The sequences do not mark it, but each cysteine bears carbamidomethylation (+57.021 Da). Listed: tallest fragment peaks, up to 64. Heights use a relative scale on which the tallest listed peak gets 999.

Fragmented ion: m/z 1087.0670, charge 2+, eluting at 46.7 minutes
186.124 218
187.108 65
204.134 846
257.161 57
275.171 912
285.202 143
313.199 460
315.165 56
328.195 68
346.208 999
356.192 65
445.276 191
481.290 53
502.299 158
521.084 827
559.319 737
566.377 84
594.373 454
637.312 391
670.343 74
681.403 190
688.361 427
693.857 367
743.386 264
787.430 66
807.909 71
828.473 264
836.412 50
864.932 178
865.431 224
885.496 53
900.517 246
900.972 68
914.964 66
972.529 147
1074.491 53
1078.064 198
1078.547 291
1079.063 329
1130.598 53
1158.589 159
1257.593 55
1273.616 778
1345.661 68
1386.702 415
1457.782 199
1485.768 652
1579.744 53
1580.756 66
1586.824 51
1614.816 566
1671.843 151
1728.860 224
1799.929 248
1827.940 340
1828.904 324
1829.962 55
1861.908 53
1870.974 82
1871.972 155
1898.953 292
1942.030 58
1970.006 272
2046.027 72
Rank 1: RGVPAISFGSGEDLVEGGVAAGK [very strong]
Molecular formula: C94H153N27O32
Monoisotopic mass: 2172.1175 Da
Explained intensity: 86%
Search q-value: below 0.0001
Protein: M28-family zinc peptidase (CCNA_03205, A0A0H3CE84)
Organism: Caulobacter vibrioides
Neutral mass: 2172.119 Da
Order not fixed by the main ion series: R1-V3, P4-A5, G11-E12, G22-K23
Labelled peaks: y2-H2O 186.12 | y2-NH3 187.11 | y2 204.13 | y3-H2O 257.16 | y3 275.17 | a3 285.20 | b3 313.20 | y4-H2O 328.20 | y4 346.21 | y5 445.28 | b5 481.29 | y6 502.30 | y7 559.32 | a6 566.38 | b6 594.37 | b13++ 637.31 | b7 681.40 | y8 688.36 | b14++ 693.86 | b15++ 743.39 | y9 787.43 | b16++ 807.91 | b8 828.47 | b17++ 836.41 | b18++ 864.93 | b18++ iso1 865.43 | b9 885.50 | y10 900.52 | b10 972.53 | precursor-H2O++ 1078.06 | precursor-NH3++ 1078.55 | a12 1130.60 | b12 1158.59 | b13 1273.62 | y15 1345.66 | b14 1386.70 | a15 1457.78 | b15 1485.77 | y17 1579.74 | y17 iso1 1580.76 | a16 1586.82 | b16 1614.82 | b17 1671.84 | b18 1728.86 | a19 1799.93 | b19 1827.94 | a20 1870.97 | a20 iso1 1871.97 | b20 1898.95 | b21 1970.01

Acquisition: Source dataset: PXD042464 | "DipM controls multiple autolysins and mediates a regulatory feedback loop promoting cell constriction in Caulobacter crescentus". Species: Caulobacter vibrioides. Protein cleavage by trypsin. Acquired on Q Exactive Plus with HCD.